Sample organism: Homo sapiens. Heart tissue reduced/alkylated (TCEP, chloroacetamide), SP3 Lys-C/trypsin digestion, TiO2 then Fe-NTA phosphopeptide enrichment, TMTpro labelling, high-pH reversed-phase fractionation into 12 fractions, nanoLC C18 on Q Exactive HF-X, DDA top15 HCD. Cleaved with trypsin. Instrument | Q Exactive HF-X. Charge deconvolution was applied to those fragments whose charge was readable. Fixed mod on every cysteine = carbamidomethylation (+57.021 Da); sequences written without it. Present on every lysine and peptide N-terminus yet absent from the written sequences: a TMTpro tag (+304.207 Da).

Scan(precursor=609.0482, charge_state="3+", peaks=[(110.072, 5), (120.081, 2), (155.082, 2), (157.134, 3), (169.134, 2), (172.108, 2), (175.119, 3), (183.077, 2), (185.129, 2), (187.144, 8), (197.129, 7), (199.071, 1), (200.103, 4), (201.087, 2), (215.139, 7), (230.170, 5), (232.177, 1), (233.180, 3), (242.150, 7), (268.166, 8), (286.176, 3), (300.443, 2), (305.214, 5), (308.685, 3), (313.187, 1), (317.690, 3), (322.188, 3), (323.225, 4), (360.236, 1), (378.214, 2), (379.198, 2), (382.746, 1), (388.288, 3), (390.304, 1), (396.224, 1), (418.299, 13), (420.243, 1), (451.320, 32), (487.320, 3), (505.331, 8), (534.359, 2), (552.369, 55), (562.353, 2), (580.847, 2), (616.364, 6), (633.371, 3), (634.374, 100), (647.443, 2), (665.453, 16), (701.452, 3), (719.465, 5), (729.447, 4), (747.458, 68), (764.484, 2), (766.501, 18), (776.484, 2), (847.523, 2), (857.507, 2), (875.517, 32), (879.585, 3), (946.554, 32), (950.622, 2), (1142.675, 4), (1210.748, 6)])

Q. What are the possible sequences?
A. LSEIQALTLTK
Reliability: 0.99
Also possible: n/a

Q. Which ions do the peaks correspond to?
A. AL-28 internal = 157.134, QA-28 internal = 172.108, AL internal = 185.129, LT-28 internal = 187.144, LT-18 internal = 197.129, QA internal = 200.103, LT internal = 215.139, IQ internal = 242.150, ALT-18 internal = 268.166, ALT internal = 286.176, whole tag = 305.214, IQA internal = 313.187, a1 = 390.304, b1 = 418.299, y1 = 451.320, b2-18 = 487.320, b2 = 505.331, y2-18 = 534.359, y2 = 552.369, b3-18 = 616.364, b3 = 634.374, y3-18 = 647.443, y3 = 665.453, a4 = 719.465, b4-18 = 729.447, b4 = 747.458, y4 = 766.501, a5 = 847.523, b5-18 = 857.507, b5 = 875.517, y5 = 879.585, b6 = 946.554, y6 = 950.622, b8-18 = 1142.675

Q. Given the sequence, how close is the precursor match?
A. The mass error is +0.6 ppm, as the calculated m/z is 609.0479.

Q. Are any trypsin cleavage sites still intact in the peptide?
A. No missed cleavages.